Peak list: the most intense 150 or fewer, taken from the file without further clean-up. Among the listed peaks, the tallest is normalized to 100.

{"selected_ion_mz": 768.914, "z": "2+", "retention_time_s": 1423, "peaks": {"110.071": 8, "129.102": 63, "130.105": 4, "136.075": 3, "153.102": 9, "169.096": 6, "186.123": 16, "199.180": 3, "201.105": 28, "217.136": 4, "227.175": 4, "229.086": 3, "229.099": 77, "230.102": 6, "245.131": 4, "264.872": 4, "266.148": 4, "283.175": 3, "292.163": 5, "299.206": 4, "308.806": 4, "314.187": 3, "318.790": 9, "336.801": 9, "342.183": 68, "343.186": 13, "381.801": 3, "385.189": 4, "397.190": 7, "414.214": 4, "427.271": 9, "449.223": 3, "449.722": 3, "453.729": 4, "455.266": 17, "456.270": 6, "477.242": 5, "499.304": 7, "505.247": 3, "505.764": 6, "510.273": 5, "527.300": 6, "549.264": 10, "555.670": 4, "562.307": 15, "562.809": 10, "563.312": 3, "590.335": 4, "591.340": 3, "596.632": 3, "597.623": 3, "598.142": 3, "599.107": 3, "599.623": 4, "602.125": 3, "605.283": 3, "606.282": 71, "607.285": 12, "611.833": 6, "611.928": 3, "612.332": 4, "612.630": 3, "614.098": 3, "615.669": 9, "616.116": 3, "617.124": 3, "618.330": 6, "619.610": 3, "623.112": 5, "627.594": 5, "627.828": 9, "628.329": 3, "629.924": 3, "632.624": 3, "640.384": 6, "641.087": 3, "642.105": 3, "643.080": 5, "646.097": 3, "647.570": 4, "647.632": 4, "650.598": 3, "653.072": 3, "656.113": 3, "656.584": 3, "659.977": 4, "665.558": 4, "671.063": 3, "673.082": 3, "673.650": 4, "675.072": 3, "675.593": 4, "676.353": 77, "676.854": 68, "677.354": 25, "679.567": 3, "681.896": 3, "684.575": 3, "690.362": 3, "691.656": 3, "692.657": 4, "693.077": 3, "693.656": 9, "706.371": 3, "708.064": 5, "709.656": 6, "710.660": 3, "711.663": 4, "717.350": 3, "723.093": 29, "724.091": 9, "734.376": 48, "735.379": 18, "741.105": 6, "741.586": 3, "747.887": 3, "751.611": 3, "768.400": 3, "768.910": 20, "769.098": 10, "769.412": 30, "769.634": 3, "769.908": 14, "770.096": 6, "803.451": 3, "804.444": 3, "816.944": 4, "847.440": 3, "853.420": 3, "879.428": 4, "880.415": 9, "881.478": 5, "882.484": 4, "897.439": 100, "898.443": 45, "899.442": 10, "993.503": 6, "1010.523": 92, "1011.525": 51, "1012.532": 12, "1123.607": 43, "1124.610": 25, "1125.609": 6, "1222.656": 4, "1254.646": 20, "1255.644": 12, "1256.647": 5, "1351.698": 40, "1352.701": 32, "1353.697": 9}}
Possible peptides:
* GKPMIIYKGGTSRE (very high, 99%)
Elemental formula: C67H113N19O20S
Calculated monoisotopic mass: 1535.8130 Da
Matched intensity: 74%
Protein's organism: Homo sapiens
Stretches of unproven order: G1-K2, G10-E14
Fragment ions: 136.08 (imm. Y), 169.10 (b_2-NH3), 186.12 (b_2), 199.18 (internal-II-CO), 201.11 (internal-PM-CO), 217.14 (internal-MI-CO), 227.18 (internal-II), 229.10 (internal-PM), 230.10 (internal-PM 13C), 245.13 (internal-MI), 266.15 (b_3-NH3), 283.18 (b_3), 292.16 (internal-YK), 342.18 (internal-PMI), 343.19 (internal-PMI 13C), 397.19 (b_4-NH3), 414.21 (b_4), 449.22 (y_8²⁺), 449.72 (y_8²⁺ 13C), 455.27 (internal-PMII), 456.27 (internal-PMII 13C), 499.30 (a_5), 505.76 (y_9²⁺), 510.27 (b_5-NH3), 527.30 (b_5), 549.26 (y_5), 562.31 (y_10²⁺), 562.81 (y_10²⁺ 13C), 563.31 (y_10²⁺ 13C2), 606.28 (y_6), 607.29 (y_6 13C), 618.33 (internal-PMIIY), 627.83 (y_11²⁺), 628.33 (y_11²⁺ 13C), 640.38 (b_6), 676.35 (y_12²⁺), 676.85 (y_12²⁺ 13C), 677.35 (y_12²⁺ 13C2), 717.35 (y_7-NH3), 734.38 (y_7), 735.38 (y_7 13C), 768.91 (precursor²⁺), 769.41 (precursor²⁺ 13C), 769.91 (precursor²⁺ 13C2), 803.45 (b_7), 879.43 (y_8-H2O), 880.42 (y_8-NH3), 897.44 (y_8), 898.44 (y_8 13C), 899.44 (y_8 13C2), 993.50 (y_9-NH3), 1010.52 (y_9), 1011.53 (y_9 13C), 1012.53 (y_9 13C2), 1123.61 (y_10), 1124.61 (y_10 13C), 1125.61 (y_10 13C2), 1254.65 (y_11), 1255.64 (y_11 13C), 1256.65 (y_11 13C2), 1351.70 (y_12), 1352.70 (y_12 13C), 1353.70 (y_12 13C2)

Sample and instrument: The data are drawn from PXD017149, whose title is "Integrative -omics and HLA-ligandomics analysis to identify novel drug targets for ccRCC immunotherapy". Source species: Homo sapiens. Recorded for this sample: material: tumor tissue; clinical group: clear cell renal cell carcinoma; extract: HLA class II peptides (Tü39 and L243 immunoprecipitation). Prep note: protease digestion skipped. Instrument: LTQ Orbitrap, HCD.